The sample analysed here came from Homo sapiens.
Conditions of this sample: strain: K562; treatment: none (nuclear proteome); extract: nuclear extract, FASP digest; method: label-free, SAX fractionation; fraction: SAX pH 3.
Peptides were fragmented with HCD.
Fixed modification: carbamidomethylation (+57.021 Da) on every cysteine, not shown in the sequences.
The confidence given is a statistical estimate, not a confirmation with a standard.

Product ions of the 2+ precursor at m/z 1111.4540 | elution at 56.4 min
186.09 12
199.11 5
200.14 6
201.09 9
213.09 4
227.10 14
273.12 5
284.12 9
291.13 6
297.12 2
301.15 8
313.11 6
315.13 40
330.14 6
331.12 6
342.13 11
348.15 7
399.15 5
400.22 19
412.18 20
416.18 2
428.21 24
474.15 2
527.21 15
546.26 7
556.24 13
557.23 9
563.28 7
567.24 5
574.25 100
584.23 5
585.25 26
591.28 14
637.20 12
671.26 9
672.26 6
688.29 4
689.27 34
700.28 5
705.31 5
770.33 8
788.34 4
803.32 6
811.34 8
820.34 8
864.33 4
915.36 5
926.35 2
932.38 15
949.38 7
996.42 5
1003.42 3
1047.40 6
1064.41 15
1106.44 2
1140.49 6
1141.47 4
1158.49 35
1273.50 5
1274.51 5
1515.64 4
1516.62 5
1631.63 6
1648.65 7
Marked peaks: 291.13 [y3]; 348.15 [y4]; 574.25 [y6]; 689.27 [y7]; 788.34 [y8]; 932.38 [y10]; 1158.49 [y12]; 1273.50 [y13]; 1631.63 [y16]; 201.09 [b2]; 315.13 [b3]; 428.21 [b4]; 591.28 [b5]; 705.31 [b6]; 820.34 [b7]; 949.38 [b8]; 1064.41 [b9]; 1648.65 [b15]; 273.12 [y3-H2O]; 330.14 [y4-H2O]; 331.12 [y4-NH3]; 556.24 [y6-H2O]; 557.23 [y6-NH3]; 671.26 [y7-H2O]; 770.33 [y8-H2O]; 915.36 [y10-NH3]; 1140.49 [y12-H2O]; 1141.47 [y12-NH3]; 297.12 [b3-H2O]; 688.29 [b6-NH3]; 803.32 [b7-NH3]; 1047.40 [b9-NH3]; 1516.62 [b14-NH3]; 400.22 [a4]; 563.28 [a5]; 186.09 [int. GQ]; 199.11 [int. PE-CO]; 213.09 [int. DP]; 227.10 [int. PE]; 284.12 [int. PEG]; 342.13 [int. EDP]; 399.15 [int. DPEG]; 412.18 [int. PEGQ]; 474.15 [int. NDED]; 585.25 [int. PEGSVD]; 1274.51 [y13 M+1]
Top candidate: AENIYNDEDPEGSVDPEGQGS
Probability correct: 0.99
Modified residues: none; Calculated mass: 2220.8931 Da; Precursor mass error: +0.2 ppm; Bonds covered: 14 of 20; Source protein: Histone-binding protein RBBP4 (RBBP4, Q09028); Position in protein: 405-425; Observed mass: 2220.893 Da; Order not shown by the fragments: A1-E2, P10-E11, G12-S13, P16-E17, Q19-S21